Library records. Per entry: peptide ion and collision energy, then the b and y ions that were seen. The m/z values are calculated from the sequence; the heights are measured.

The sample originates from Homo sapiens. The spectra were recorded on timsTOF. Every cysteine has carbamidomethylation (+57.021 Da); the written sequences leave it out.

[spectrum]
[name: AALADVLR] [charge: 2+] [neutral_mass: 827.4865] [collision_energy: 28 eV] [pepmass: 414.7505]
Peak m/z	Int.	Ion
256.166	15	b3
288.203	24	y2
327.203	18	b4
387.271	49	y3
502.298	41	y4
573.336	75	y5
686.420	100	y6
757.457	21	y7

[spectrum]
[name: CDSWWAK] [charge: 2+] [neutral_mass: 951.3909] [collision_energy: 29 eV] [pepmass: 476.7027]
Peak m/z	Int.	Ion
363.097	100	b3
404.229	64	y3
549.176	73	b4
590.309	74	y4
677.341	50	y5
792.367	88	y6

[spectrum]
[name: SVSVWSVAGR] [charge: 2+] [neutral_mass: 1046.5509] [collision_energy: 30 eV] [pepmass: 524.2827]
Peak m/z	Int.	Ion
274.140	28	b3
373.208	17	b4
402.246	26	y4
489.278	49	y5
559.287	19	b5
646.320	19	b6
675.357	85	y6
774.426	42	y7
861.458	100	y8

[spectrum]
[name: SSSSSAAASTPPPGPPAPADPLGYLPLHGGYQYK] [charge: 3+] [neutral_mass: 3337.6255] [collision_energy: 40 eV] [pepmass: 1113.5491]
Peak m/z	Int.	Ion
436.167	74	b5
649.279	36	b8
736.311	36	b9
837.358	100	b10
944.983	74	y17++
1031.464	31	b12
1077.555	60	y20++
1154.592	44	y22++
1185.538	44	b14
1203.118	88	y23++
1251.644	56	y24++
1302.168	57	y25++
1341.164	56	b29++
1345.684	97	y26++
1381.203	7	y27++
1395.706	77	y12
1416.721	46	y28++